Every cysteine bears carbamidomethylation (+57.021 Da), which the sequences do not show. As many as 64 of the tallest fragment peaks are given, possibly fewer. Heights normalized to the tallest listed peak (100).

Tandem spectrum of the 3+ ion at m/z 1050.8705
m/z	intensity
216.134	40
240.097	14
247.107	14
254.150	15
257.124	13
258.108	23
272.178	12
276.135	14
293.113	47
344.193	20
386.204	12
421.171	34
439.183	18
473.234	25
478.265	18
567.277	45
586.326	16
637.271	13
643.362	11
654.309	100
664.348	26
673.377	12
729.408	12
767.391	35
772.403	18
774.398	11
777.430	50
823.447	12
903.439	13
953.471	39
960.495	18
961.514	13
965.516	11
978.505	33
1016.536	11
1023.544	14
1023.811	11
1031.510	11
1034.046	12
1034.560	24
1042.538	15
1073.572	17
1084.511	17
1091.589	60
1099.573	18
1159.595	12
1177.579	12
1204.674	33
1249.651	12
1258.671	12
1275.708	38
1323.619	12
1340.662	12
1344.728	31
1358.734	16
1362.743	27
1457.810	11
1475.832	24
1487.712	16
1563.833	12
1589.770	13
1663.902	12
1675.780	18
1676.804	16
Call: KYSVWIGGSILASLSTFQQMWISKQEY
Conf.: 0.99
Modifications: none; Chemical formula: C147H220N34O41S; Calculated mass: 3149.5896 Da; Explained intensity: 75%; Backbone bonds with an ion: 16 of 26; Order not fixed by the main ion series: K1-V4, G7-S9, S15-T16, F17-Q19, Q25-Y27
Annotated peaks:
216.134	40	int. SK
240.097	14	int. QE-H2O
247.107	14	?
254.150	15	?
257.124	13	int. QQ
258.108	23	int. QE
272.178	12	?
276.135	14	int. FQ
293.113	47	y2-H2O
344.193	20	int. SKQ
386.204	12	int. KQE
421.171	34	y3-H2O
439.183	18	y3
473.234	25	int. SKQE
478.265	18	b4
567.277	45	y4
586.326	16	?
637.271	13	?
643.362	11	?
654.309	100	y5
664.348	26	b5
673.377	12	?
729.408	12	b14-H2O++
767.391	35	y6
772.403	18	?
774.398	11	?
777.430	50	b6
823.447	12	b16-H2O++
903.439	13	?
953.471	39	y7
960.495	18	b9-H2O
961.514	13	b18-NH3++
965.516	11	?
978.505	33	b9
1016.536	11	?
1023.544	14	?
1023.811	11	?
1031.510	11	?
1034.046	12	b19++
1034.560	24	?
1042.538	15	?
1073.572	17	b10-H2O
1084.511	17	y8
1091.589	60	b10
1099.573	18	b20++
1159.595	12	?
1177.579	12	?
1204.674	33	b11
1249.651	12	?
1258.671	12	b12-NH3
1275.708	38	b12
1323.619	12	y10-NH3
1340.662	12	?
1344.728	31	b13-H2O
1358.734	16	?
1362.743	27	b13
1457.810	11	b14-H2O
1475.832	24	b14
1487.712	16	y11
1563.833	12	?
1589.770	13	?
1663.902	12	b16
1675.780	18	y13
1676.804	16	?

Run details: Material from Homo sapiens was analysed. Conditions of this sample: material: lung tissue; clinical group: lung adenocarcinoma tumor; method: nanoLC-MS/MS, Q Exactive Plus, data-dependent, label-free. Peptides were fragmented with HCD.